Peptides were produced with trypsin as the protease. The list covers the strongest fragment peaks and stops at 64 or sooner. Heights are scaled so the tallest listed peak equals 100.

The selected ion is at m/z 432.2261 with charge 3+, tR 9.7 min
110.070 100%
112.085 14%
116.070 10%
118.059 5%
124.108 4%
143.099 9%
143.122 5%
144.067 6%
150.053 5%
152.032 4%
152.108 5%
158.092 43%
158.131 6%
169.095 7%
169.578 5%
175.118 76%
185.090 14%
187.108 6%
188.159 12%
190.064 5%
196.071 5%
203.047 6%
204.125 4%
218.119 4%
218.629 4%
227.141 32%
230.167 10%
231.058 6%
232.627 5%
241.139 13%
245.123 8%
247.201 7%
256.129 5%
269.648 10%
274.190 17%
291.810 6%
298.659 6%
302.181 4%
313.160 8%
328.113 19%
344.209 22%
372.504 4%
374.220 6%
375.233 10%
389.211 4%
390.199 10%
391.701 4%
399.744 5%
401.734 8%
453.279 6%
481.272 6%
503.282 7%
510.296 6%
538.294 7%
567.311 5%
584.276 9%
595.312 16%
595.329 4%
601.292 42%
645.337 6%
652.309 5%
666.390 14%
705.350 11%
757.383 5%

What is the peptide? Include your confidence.
[TMT6plex]-NHGGVPDDVR
Conf.: near certain, 99%
Alternative assignments: nothing close

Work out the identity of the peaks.
175.118: y1
274.190: y2
389.211: y3
601.292: y5
757.383: y7
344.209: b1
481.272: b2
241.139: b2²⁺
538.294: b3
269.648: b3²⁺
595.312: b4
158.092: y1-NH3
584.276: y5-NH3
232.627: b2-NH3²⁺
453.279: a2
510.296: a3
328.113: PDD internal
110.070: H immonium
230.167: whole tag